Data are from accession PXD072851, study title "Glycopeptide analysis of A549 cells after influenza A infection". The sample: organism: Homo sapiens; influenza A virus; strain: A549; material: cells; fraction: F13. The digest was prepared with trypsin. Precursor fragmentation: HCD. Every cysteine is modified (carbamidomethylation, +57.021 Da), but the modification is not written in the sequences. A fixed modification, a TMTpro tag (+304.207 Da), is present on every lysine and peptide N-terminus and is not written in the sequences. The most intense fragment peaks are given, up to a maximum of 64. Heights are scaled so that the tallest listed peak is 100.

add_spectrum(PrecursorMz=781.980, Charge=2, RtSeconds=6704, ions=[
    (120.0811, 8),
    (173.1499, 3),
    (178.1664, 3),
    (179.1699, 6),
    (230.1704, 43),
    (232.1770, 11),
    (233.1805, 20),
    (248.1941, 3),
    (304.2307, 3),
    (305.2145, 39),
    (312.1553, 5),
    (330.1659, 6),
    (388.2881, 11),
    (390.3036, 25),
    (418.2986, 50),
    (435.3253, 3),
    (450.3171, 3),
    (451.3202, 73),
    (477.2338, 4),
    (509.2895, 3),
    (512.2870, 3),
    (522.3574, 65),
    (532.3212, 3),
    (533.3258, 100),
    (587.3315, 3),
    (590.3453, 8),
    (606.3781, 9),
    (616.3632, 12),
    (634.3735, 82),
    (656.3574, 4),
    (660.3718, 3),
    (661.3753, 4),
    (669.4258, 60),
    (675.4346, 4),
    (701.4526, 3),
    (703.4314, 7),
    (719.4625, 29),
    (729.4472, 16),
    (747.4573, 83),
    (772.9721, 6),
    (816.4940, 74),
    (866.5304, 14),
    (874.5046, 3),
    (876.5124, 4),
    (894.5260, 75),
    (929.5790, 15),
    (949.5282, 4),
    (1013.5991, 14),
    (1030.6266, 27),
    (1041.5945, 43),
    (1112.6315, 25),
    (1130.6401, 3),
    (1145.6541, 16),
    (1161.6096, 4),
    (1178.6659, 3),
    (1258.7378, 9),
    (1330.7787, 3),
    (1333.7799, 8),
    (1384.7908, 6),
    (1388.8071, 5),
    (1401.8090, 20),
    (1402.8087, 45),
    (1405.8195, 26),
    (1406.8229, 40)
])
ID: LDTIFFAK
Conf.: very high, 99%
Calculated mass: 1561.9365 Da | Intensity explained: 75% | Backbone bonds with an ion: 7 of 7 | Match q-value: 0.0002 | Protein: Ubiquitin carboxyl-terminal hydrolase isozyme L5 (UCHL5, Q9Y5K5) | Organism: Homo sapiens | Order taken from the database: none
Annotation:
- b2+, 533.3258
- b4+, 747.4573
- b3+, 634.3735
- b5+, 894.5260
- y4+, 816.4940
- y1+, 451.3202
- y2+, 522.3574
- y3+, 669.4258
- b1+, 418.2986
- b6+, 1041.5945
- whole tag, 305.2145
- a4+, 719.4625
- y6+, 1030.6266
- b7+, 1112.6315
- a1+, 390.3036
- b4-H2O+, 729.4472
- y7+, 1145.6541
- y5+, 929.5790
- y6-NH3+, 1013.5991
- a5+, 866.5304
- b3-H2O+, 616.3632
- a3+, 606.3781
- Imm-F, 120.0811
- int(DTI), 330.1659
- p-H2O++, 772.9721
- int(DTI-H2O), 312.1553
- int(DTIF), 477.2338
- b5-H2O+, 876.5124